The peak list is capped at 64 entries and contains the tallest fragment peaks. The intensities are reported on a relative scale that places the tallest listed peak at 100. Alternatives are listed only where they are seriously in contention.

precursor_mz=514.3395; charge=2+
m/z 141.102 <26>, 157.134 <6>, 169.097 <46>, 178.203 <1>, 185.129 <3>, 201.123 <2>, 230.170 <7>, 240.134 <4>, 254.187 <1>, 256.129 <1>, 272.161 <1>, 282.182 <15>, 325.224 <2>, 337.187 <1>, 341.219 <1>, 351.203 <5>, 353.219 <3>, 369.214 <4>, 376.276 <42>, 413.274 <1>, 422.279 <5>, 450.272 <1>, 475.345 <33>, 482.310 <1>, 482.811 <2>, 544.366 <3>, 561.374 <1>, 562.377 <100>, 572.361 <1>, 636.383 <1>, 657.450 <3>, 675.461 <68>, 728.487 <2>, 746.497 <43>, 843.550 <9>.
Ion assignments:
mz,ion
376.28,y1
475.35,y2
562.38,y3
675.46,y4
746.50,y5
843.55,y6
422.28,y6++
185.13,b2
282.18,b3
353.22,b4
544.37,y3-H2O
657.45,y4-H2O
728.49,y5-H2O
413.27,y6-H2O++
157.13,a2
254.19,a3
325.22,a4
141.10,internal-AP-CO
169.10,internal-AP
201.12,internal-LS
240.13,internal-APA
272.16,internal-ALS
369.21,internal-PALS
230.17,cleaved tag
Peptide call: LAPALSVK(tmt)
Confidence: confident, 99%
Alternative assignments: -
Mods: a TMT 6/10/11-plex tag on K8
Formula: C45[13C]4H87N10[15N]O12
Calculated monoisotopic mass: 1026.6640 Da
Mass error: +0.4 ppm
Share of listed intensity explained: 96%
Bond coverage: 6 of 7
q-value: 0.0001
From protein: Transaldolase (Taldo1, Q93092)
Residues: 270-277
Organism: Mus musculus
Measured neutral mass: 1026.664 Da
Order taken from the database: L1-A2

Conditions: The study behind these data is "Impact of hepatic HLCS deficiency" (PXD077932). Species: Mus musculus. Proteins were subjected to digestion with trypsin. The spectra come from Orbitrap Fusion Lumos, and fragmentation was by HCD.